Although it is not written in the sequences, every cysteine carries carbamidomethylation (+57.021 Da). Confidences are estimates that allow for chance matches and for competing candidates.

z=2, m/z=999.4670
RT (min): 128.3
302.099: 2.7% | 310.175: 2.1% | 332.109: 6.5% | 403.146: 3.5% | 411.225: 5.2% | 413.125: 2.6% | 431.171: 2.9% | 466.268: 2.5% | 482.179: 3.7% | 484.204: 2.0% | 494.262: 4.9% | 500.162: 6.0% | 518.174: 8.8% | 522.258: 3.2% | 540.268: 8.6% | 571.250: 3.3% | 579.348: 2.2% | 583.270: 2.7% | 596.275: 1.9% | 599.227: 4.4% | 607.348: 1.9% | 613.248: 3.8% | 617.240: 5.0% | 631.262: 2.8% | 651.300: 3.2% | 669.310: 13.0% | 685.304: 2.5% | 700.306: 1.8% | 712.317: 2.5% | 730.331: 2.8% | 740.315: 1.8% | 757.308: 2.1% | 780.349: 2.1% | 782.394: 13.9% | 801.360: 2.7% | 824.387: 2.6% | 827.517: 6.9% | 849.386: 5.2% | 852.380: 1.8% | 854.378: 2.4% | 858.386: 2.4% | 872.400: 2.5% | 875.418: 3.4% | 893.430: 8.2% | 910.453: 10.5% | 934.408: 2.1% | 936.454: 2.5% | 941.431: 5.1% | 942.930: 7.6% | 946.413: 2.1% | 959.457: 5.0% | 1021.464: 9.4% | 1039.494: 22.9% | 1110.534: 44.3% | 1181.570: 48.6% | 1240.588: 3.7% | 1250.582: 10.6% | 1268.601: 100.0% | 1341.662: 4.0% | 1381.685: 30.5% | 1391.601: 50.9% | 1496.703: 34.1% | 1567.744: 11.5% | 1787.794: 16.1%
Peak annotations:
| m/z | ion |
|---|---|
| 310.175 | y_2 +YK |
| 411.225 | y_3 +T |
| 540.268 | y_4 +E |
| 669.310 | y_5 +E |
| 782.394 | y_6 +L |
| 910.453 | y_7 +Q |
| 1039.494 | y_8 +E |
| 1110.534 | y_9 +A |
| 1181.570 | y_10 +A |
| 1268.601 | y_11 +S |
| 1381.685 | y_12 +L |
| 1496.703 | y_13 +D |
| 1567.744 | y_14 +A |
| 431.171 | b_4 |
| 617.240 | b_6 +AD |
| 730.331 | b_7 +L |
| 522.258 | y_4-H2O |
| 651.300 | y_5-H2O |
| 893.430 | y_7-NH3 |
| 1250.582 | y_11-H2O |
| 484.204 | b_5-H2O |
| 599.227 | b_6-H2O |
| 712.317 | b_7-H2O |
| 941.431 | b_10-H2O |
| 302.099 | internal-DAD |
| 332.109 | internal-SED |
| 403.146 | internal-SEDA |
ID: VSEDADLSAAEQLEETYK - 99%
Mods: none
Molecular formula: C84H132N20O36
Calculated mass: 1996.9113 Da
Share of listed intensity explained: 68%
Backbone bonds with an ion: 13 of 17
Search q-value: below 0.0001
From protein: orotate phosphoribosyltransferase (BN1205_074590, B9PKU3)
Taxon: Toxoplasma gondii

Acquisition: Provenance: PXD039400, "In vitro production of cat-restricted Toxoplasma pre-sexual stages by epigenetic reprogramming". The study's record names Homo sapiens and Toxoplasma gondii RH. The sample was digested using trypsin. Data acquired on Q Exactive HF.